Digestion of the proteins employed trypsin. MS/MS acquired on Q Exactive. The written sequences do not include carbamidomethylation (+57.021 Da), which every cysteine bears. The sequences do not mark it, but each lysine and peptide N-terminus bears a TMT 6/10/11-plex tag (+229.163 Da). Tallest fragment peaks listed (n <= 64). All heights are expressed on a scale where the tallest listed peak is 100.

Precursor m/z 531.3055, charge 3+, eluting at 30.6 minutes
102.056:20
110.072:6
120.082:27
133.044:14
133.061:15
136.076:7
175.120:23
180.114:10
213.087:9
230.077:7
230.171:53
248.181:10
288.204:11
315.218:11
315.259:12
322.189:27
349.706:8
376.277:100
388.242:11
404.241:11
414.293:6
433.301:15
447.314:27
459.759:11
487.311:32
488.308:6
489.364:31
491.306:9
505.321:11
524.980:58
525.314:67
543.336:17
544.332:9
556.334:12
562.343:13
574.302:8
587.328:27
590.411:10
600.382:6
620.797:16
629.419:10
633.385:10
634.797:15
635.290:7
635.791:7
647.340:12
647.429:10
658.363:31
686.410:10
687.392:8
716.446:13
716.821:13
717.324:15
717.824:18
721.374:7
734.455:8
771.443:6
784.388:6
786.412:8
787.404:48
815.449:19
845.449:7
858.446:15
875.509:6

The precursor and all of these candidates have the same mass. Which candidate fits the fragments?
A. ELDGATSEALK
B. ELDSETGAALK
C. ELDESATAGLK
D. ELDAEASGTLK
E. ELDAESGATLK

Result: D, ELDAEASGTLK.

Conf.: confident, 99%
Peak assignments: 376.277 -> y_1; 230.171 -> whole tag; 787.404 -> b_5; 489.364 -> y_2; 658.363 -> b_4; 587.328 -> b_3; 102.056 -> Imm-E; 858.446 -> b_6; 716.446 -> y_5-18; 315.218 -> y_4-18^2+; 647.429 -> y_4; 629.419 -> y_4-18; 590.411 -> y_3; 734.455 -> y_5